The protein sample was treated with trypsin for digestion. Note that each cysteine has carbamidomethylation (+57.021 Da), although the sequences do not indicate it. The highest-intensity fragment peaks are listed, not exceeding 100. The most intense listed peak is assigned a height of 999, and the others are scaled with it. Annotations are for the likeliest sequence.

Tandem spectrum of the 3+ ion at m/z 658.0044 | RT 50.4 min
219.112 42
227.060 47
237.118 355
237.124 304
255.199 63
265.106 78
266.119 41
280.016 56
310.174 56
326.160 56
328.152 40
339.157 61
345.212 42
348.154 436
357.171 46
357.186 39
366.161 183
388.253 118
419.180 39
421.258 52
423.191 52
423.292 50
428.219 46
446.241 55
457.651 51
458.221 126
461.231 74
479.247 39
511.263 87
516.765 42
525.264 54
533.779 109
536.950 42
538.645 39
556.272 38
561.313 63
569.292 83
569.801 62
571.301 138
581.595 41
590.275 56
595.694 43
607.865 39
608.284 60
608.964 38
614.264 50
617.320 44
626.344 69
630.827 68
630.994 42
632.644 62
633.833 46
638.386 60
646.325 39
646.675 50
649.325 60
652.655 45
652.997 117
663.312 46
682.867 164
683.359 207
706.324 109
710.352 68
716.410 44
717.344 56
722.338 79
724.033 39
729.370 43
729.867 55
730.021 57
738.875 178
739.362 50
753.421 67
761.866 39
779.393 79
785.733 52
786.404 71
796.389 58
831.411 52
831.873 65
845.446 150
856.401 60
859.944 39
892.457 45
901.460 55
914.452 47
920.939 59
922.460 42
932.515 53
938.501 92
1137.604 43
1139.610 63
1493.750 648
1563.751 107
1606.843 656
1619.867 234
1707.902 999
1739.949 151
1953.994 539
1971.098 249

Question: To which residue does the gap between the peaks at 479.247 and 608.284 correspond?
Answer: A difference of 129.037 is observed; it matches glutamate (E), residue mass 129.043.

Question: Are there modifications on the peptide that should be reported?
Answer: No modifications to list.

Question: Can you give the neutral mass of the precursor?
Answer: Neutral mass: 1970.991 Da; formula: (m/z − 1.00728) × 3.

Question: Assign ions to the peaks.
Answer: 388.253 (y4); 638.386 (y6); 753.421 (y7); 938.501 (y9); 533.779 (y10^2); 1137.604 (y11); 569.292 (y11^2); 682.867 (y13^2); 1493.750 (y14); 1606.843 (y15); 1707.902 (y16); 366.161 (b3); 479.247 (b4); 608.284 (b5); 722.338 (b6); 525.264 (y10-17^2); 617.320 (y12-17^2); 738.875 (y14-17^2); 845.446 (y16-18^2); 348.154 (b3-18); 461.231 (b4-18); 590.275 (b5-18); 237.124 (a2); 458.221 (int TIEN)

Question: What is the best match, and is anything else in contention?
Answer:
  TYTIENLAQQGDHIVAAK | 0.99

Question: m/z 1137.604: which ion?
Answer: m/z: 1137.604 | Ion: y11 | Description: the last 11 residues (AQQGDHIVAAK), charge 1+